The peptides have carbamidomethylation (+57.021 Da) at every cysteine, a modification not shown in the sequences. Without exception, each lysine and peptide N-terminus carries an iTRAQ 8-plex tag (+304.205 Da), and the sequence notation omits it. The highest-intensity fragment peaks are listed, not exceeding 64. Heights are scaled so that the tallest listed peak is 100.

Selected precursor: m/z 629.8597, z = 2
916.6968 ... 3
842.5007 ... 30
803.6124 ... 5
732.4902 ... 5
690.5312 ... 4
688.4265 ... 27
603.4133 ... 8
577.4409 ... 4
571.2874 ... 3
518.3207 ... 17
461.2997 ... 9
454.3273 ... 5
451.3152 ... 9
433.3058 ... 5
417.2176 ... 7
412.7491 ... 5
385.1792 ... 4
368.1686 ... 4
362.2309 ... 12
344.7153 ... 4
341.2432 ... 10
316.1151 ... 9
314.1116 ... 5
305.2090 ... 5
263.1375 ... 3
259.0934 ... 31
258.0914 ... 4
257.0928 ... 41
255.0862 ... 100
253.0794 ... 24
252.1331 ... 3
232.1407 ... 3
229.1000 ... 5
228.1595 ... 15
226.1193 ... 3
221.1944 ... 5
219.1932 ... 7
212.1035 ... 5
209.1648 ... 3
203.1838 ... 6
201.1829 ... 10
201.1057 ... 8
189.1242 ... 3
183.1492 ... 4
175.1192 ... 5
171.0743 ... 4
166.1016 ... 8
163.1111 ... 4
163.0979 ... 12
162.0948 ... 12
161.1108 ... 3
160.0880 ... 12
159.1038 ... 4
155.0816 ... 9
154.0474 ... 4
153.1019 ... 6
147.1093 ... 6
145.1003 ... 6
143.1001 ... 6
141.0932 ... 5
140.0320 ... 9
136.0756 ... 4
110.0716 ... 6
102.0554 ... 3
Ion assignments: y2 (189.1242), intact tag (305.2090), b1 (362.2309), y4 (417.2176), a2 (433.3058), b2 (461.2997), b3 (518.3207), y6 (571.2874), b5 (688.4265), b7 (842.5007)
Candidate peptides: {"GVGLGPGPMGL": "very strong"}
Theoretical neutral mass: 1257.7058 Da | Precursor error: -0.8 ppm | Intensity explained: 19% | Backbone bonds with an ion: 6 of 10 | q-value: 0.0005 | Protein's organism: Homo sapiens | Measured neutral mass: 1257.705 Da | Cleavage: one end was not made by the enzyme

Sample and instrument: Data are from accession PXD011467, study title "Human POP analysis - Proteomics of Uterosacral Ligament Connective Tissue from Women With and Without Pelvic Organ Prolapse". Biological source: Homo sapiens. Sample conditions: material: uterosacral ligament connective tissue. Proteolysis: trypsin. Mass spectrometer: Q Exactive.